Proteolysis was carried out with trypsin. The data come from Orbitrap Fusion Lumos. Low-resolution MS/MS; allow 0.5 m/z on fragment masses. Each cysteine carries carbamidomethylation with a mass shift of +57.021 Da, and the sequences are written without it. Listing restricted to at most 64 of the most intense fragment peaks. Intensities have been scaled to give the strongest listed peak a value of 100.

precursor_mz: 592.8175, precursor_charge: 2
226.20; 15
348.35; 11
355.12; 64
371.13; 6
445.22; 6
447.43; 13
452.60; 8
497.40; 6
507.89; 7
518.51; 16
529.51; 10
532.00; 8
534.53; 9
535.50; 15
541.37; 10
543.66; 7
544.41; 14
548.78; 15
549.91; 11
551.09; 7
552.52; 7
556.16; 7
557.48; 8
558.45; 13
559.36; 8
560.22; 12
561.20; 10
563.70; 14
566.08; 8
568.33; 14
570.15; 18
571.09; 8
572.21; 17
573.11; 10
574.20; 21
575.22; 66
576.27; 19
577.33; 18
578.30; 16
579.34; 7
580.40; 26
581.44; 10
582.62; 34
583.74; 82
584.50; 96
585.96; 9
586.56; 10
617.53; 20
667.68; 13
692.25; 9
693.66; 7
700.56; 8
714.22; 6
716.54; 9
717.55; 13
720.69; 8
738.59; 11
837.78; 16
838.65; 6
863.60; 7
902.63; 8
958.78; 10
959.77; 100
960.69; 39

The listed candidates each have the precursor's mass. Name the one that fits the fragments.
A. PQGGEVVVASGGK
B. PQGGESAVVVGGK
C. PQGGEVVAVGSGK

Option C: PQGGEVVAVGSGK.

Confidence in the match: 0.99
Peak assignments:
mz,ion
226.20,b2
348.35,y4
447.43,y5
518.51,y6
544.41,y12(2+)
568.33,b6
583.74,parent-H2O(2+)
617.53,y7
667.68,b7
716.54,y8
720.69,b8-H2O
738.59,b8
837.78,b9
838.65,b9 M+1
902.63,y10
959.77,y11
960.69,y11 M+1